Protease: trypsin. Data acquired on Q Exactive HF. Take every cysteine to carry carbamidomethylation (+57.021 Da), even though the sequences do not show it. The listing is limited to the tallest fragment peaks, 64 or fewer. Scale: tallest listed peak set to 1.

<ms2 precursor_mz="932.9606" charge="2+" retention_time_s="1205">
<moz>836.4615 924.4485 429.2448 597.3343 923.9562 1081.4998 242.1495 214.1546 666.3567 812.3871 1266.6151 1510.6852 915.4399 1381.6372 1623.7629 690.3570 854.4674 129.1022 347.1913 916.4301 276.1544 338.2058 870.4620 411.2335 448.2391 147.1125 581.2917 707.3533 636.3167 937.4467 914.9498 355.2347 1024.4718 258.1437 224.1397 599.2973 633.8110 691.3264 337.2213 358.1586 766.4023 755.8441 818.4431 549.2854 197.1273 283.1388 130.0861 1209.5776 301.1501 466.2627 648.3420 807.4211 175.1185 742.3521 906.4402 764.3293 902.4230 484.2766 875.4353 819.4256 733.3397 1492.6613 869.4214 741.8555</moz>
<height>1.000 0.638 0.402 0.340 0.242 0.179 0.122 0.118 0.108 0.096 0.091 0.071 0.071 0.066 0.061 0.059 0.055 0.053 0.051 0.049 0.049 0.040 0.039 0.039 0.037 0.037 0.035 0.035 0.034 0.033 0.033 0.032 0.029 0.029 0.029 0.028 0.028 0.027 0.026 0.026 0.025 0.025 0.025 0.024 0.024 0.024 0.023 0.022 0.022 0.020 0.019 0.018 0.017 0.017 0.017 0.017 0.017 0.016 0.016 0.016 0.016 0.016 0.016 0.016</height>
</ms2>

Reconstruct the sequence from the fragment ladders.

The 2+ precursor ion, m/z 932.9606, has neutral mass 1863.907 Da.

Start at 19.018 (water plus a proton) and follow the y series from the C-terminus:
y1 147.1125: +128.0947 = K
y2 276.1544: +129.0419 = E
y3 347.1913: +71.0369 = A
y4 448.2391: +101.0478 = T
y5 549.2854: +101.0463 = T
y6 636.3167: +87.0313 = S
y7 707.3533: +71.0366 = A
y9 937.4467: +230.0934 = possibly E + T, or M + V (order not shown)
y10 1024.4718: +87.0251 = S
y11 1081.4998: +57.0280 = G
y13 1266.6151: +185.1153 = possibly G + K (order not shown)
y14 1381.6372: +115.0221 = D
y15 1510.6852: +129.0480 = E
y16 1623.7629: +113.0777 = L/I
Taking the last y ion from MH+ leaves 241.15 = possibly L/I + Q (order not shown)

Reading from the N-terminal end, the b series starts at a proton (1.007):
b2 242.1495: +241.1422 = possibly L/I + Q (order not shown)
b3 355.2347: +113.0852 = L/I
b4 484.2766: +129.0419 = E
b5 599.2973: +115.0207 = D

Result: (241.1422 Da)LED(185.1153 Da)GS(230.0934 Da)ASTTAEK, incomplete where a mass is shown. Leu and Ile weigh the same, so both are written L.

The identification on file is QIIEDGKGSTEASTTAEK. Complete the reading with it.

Gap 241.1422 -> QI (241.143)
Gap 185.1153 -> GK (185.116)
Gap 230.0934 -> TE (230.090)
Total: 1863.906 Da calculated, 1863.907 Da from the precursor.

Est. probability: 99%
Assignments: 147.1125 y(1), 276.1544 y(2), 347.1913 y(3), 448.2391 y(4), 549.2854 y(5), 636.3167 y(6), 707.3533 y(7), 937.4467 y(9), 1024.4718 y(10), 1081.4998 y(11), 1266.6151 y(13), 633.8110 y(13)^2, 1381.6372 y(14), 691.3264 y(14)^2, 1510.6852 y(15), 755.8441 y(15)^2, 1623.7629 y(16), 812.3871 y(16)^2, 242.1495 b(2), 355.2347 b(3), 484.2766 b(4), 599.2973 b(5), 129.1022 y(1)-H2O, 130.0861 y(1)-NH3, 258.1437 y(2)-H2O, 1492.6613 y(15)-H2O, 224.1397 b(2)-H2O, 337.2213 b(3)-H2O, 338.2058 b(3)-NH3, 466.2627 b(4)-H2O, 581.2917 b(5)-H2O, 766.4023 b(7)-H2O, 214.1546 a(2), 923.9562 precursor-H2O^2, 924.4485 precursor-NH3^2, 301.1501 DGK internal, 358.1586 IED internal